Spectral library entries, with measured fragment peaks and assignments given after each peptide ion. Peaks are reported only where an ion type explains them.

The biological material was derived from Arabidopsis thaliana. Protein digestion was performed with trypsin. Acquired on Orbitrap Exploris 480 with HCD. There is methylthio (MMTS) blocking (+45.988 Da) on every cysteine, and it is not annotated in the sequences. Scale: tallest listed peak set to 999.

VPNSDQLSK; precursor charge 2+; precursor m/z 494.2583
129.103	212	y1-H2O
130.087	69	y1-NH3
147.113	163	y1
169.134	117	a2
184.109	58	internal-PN-CO
197.129	114	b2
212.104	149	internal-PN
216.135	39	y2-H2O
234.146	162	y2
347.231	39	y3
414.163	70	internal-PNSD
435.719	112	y8-H2O++
436.213	209	y8-NH3++
444.726	999	y8++
445.169	37	internal-NSDQ
457.278	27	y4-H2O
458.263	36	y4-NH3
475.289	91	y4
513.234	22	b5
542.222	47	internal-PNSDQ
590.318	39	y5
641.287	20	b6
655.308	35	internal-PNSDQL
677.349	279	y6
773.384	30	y7-H2O
774.368	72	y7-NH3
791.392	605	y7
888.445	253	y8
Conf.: confident, 99%

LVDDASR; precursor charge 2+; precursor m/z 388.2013
158.093	27	y1-NH3
175.119	79	y1
185.165	652	a2
213.160	105	b2
231.062	23	internal-DD
245.125	54	y2-NH3
262.152	20	y2
302.099	23	internal-DDA
315.178	11	y3-H2O
316.162	18	y3-NH3
333.189	276	y3
431.189	15	y4-NH3
448.216	219	y4
545.232	36	y5-H2O
546.216	29	y5-NH3
563.243	999	y5
644.298	11	y6-H2O
662.312	320	y6
Conf.: confident, 99%

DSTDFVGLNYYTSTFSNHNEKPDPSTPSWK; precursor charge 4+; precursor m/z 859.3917
120.081	327	immonium F
136.076	409	immonium Y
143.118	206	internal-GL-CO
171.113	89	internal-GL
175.072	310	a2
185.056	97	b2-H2O
203.067	364	b2
217.083	148	internal-TD
228.135	113	internal-LN
235.109	136	internal-FS
250.119	282	internal-NY-CO
263.104	180	internal-DF
278.115	127	internal-NY
285.156	375	internal-GLN
286.104	301	b3-H2O
304.115	122	b3
304.167	81	internal-FVG
333.193	78	y2
364.152	189	internal-TDF
391.199	83	internal-LNY
401.131	243	b4-H2O
419.142	323	b4
419.194	81	internal-DFVG
420.226	161	y3
441.179	145	internal-NYY
448.222	145	internal-GLNY
517.278	369	y4
538.217	131	a5
548.199	149	b5-H2O
566.211	237	b5
618.325	73	y5
802.412	999	y7
862.403	145	y15++
935.945	155	y16++
986.468	233	y17++
1014.491	386	y9
1021.477	92	y18-NH3++
1029.984	410	y18++
1071.507	126	y19-H2O++
1080.508	680	y19++
1142.584	81	y10
1153.529	150	y20-NH3++
1162.039	355	y20++
1162.538	766	y20++ isotope
1243.576	204	y21++
1257.543	78	b11-H2O
1300.589	144	y22++
1301.094	285	y22++ isotope
Conf.: confident, 99%

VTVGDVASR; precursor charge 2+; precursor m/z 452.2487
173.129	696	a2
175.119	102	y1
183.113	196	b2-H2O
201.124	398	b2
258.146	56	internal-TVG
272.125	54	internal-VGD
282.181	65	b3-H2O
333.189	90	y3
432.258	276	y4
547.285	117	y5
604.306	970	y6
703.375	999	y7
804.423	368	y8
Conf.: confident, 99%